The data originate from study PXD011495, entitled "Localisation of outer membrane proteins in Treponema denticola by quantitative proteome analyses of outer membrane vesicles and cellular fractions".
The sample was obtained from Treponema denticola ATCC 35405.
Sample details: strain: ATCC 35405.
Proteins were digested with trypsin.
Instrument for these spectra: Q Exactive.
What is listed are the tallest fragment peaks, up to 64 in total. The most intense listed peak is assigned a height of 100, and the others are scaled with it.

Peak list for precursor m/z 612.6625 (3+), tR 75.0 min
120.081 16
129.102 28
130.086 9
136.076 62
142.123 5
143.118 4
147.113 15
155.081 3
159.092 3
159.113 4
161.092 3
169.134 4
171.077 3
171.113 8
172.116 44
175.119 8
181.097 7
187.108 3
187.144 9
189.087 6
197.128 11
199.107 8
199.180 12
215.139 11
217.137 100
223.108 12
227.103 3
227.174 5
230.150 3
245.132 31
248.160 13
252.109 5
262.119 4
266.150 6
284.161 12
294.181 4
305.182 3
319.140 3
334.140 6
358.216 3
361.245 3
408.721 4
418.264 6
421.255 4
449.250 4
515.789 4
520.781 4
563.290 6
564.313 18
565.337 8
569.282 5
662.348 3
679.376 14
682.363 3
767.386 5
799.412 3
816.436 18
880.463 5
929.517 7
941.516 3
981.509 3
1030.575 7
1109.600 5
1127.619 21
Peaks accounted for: immonium F (120.081), y1-18 (129.102), y1-17 (130.086), immonium Y (136.076), internal-GL-28 (143.118), y1 (147.113), internal-TS-28 (161.092), internal-TS-18 (171.077), internal-GL (171.113), internal-PT-18 (181.097), internal-IT-28 (187.144), internal-TS (189.087), internal-IT-18 (197.128), internal-PT (199.107), internal-LI-28 (199.180), internal-IT (215.139), a2 (217.137), internal-LI (227.174), y2-18 (230.150), b2 (245.132), y2 (248.160), internal-HN (252.109), internal-NF (262.119), internal-NFG (319.140), b3 (358.216), y3 (361.245), y7^2 (408.721), y4 (418.264), internal-PTLH (449.250), y9^2 (515.789), internal-PTLHN (563.290), y10^2 (564.313), y5 (565.337), y6-17 (662.348), y6 (679.376), y7-17 (799.412), y7 (816.436), y8 (929.517), y9 (1030.575), y10-18 (1109.600), y10 (1127.619)
Candidates:
1. MLITSYPTLHNFGLTK (near certain, 99%)
Explained intensity: 77%
Cleavages seen: 12 of 15
Source protein: Pyruvate, phosphate dikinase (TDE_0844, Q73PF5)
Protein positions: 97-112
Protein's organism: Treponema denticola
Peptide ends: one end was not made by the enzyme
Residues the ladder does not order: M1-L2, T4-Y6